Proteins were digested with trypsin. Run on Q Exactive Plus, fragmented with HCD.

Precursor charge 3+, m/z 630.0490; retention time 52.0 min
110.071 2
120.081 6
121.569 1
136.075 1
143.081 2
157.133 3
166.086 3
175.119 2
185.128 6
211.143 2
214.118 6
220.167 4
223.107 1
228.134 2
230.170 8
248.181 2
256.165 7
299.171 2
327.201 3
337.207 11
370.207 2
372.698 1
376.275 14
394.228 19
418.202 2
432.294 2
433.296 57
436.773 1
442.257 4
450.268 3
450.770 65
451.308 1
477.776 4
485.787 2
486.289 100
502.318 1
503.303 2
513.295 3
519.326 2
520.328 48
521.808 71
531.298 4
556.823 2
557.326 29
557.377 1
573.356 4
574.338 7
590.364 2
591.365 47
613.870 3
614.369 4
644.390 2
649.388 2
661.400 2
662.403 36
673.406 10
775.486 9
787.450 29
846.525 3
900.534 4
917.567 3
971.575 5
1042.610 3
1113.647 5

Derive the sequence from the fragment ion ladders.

With a charge of 3+, the precursor at m/z 630.0490 amounts to 1887.125 Da as a neutral molecule.

y ladder, read from the C-terminal end, beginning with water plus a proton (19.018):
y1 376.275: +357.257 = K(+229.16)
y2 433.296: +57.021 = G
y3 520.328: +87.032 = S
y4 591.365: +71.037 = A
y5 662.403: +71.038 = A
y6 775.486: +113.083 = L/I
y7 846.525: +71.039 = A
y8 917.567: +71.042 = A
MH+ - last y ion: 970.57 = a gap that this step does not resolve

From a start of one proton (1.007), the b ions read from the N-terminal end:
b? 503.303: +502.296 = a gap that fits C(+57.02) + L/I, after taking off the terminal +229.16 (order open)
b? 574.338: +71.035 = A
b? 673.406: +99.068 = V
b? 787.450: +114.044 = N
b? 900.534: +113.084 = L/I
b? 971.575: +71.041 = A
b? 1042.610: +71.035 = A
b? 1113.647: +71.037 = A

From these steps alone: <502.296>AVNLAAALAASGK(tmt). I and L are not distinguished.

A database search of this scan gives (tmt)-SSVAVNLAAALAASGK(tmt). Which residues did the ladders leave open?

The gap of 502.296 is (tmt)-SSV, calculated 502.295.
Total: 1887.120 Da calculated, 1887.125 Da from the precursor.

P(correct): 0.99
Fragment matches: 376.275 = y1, 433.296 = y2, 520.328 = y3, 591.365 = y4, 662.403 = y5, 775.486 = y6, 846.525 = y7, 917.567 = y8, 503.303 = b3, 574.338 = b4, 673.406 = b5, 787.450 = b6, 900.534 = b7, 971.575 = b8, 1042.610 = b9, 1113.647 = b10, 502.318 = y3-H2O, 573.356 = y4-H2O, 644.390 = y5-H2O, 450.770 = y8-NH3++, 486.289 = y9-NH3++, 649.388 = y12-NH3++, 143.081 = int AA, 157.133 = int LA-CO, 185.128 = int LA, 214.118 = int VN, 228.134 = int NL, 256.165 = int LAA, 299.171 = int NLA, 327.201 = int VNL, 370.207 = int NLAA, 230.170 = whole tag